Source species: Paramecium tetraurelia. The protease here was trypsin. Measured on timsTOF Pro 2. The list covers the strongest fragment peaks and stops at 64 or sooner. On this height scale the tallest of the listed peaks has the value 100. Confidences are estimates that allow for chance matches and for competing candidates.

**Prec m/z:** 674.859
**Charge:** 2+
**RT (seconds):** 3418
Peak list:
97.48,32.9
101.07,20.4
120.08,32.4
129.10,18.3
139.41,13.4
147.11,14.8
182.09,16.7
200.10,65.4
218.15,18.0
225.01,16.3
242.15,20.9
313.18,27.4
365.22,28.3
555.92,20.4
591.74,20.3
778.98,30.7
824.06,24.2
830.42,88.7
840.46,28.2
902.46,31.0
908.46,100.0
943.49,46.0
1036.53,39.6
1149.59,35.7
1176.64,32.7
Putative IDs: {"QAIQSIDEVFAK": "99%"}
Molecular formula: C60H97N15O20
Theoretical neutral mass: 1347.7034 Da
Explained intensity: 49%
Backbone bonds with an ion: 6 of 11
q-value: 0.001
Residues the ladder does not order: Q1-A2, S5-V9
Peaks accounted for: 147.11 = y1+; 218.15 = y2+; 365.22 = y3+; 908.46 = y8+; 1036.53 = y9+; 200.10 = b2+; 313.18 = b3+; 129.10 = y1-H2O+; 182.09 = b2-H2O+; 101.07 = a1+; 242.15 = int. IQ; 120.08 = Imm-F